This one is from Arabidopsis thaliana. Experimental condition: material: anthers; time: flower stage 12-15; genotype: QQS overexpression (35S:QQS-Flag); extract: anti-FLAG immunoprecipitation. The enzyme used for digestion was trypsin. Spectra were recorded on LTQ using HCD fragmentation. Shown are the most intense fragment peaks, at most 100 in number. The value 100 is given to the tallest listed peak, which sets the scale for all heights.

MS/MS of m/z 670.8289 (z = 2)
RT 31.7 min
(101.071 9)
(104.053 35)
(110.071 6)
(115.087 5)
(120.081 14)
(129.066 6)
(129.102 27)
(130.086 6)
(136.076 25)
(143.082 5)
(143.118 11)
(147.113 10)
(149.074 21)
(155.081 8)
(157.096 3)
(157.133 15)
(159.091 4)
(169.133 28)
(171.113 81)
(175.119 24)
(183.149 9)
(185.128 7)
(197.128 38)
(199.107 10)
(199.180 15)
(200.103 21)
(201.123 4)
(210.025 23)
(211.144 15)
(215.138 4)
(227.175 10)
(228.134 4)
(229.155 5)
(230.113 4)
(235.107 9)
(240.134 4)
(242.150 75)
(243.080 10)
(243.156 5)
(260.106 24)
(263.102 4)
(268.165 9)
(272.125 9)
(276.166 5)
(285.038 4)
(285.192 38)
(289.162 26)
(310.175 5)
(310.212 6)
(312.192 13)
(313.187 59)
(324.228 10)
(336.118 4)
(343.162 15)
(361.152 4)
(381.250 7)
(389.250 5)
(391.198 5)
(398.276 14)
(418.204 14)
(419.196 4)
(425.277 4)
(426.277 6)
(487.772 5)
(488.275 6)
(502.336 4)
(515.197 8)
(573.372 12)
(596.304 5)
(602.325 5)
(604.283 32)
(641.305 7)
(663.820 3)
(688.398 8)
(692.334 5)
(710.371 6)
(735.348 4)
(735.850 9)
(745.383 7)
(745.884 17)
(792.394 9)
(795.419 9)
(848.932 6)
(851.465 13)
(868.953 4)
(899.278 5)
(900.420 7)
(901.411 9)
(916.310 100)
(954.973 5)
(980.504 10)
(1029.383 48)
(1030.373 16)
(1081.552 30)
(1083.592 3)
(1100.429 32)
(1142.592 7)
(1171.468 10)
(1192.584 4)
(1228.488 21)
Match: MQTEYDALITR
ID confidence: secure
Next best: none in contention
PTMs: none
Formula: C57H93N15O20S
Theoretical neutral mass: 1339.6442 Da
Precursor mass error: -0.7 ppm
Observed mass: 1339.643 Da
Order not shown by the fragments: M1-Q2
Fragment annotation: 175.119 y1 +R, 276.166 y2 +T, 389.250 y3 +I, 502.336 y4 +L, 573.372 y5 +A, 688.398 y6 +D, 851.465 y7 +Y, 980.504 y8 +E, 1081.552 y9 +T, 260.106 b2 +MQ, 361.152 b3 +T, 1192.584 y10-NH3, 596.304 y10-H2O++, 243.080 b2-NH3, 101.071 Imm-Q, 104.053 Imm-M, 136.076 Imm-Y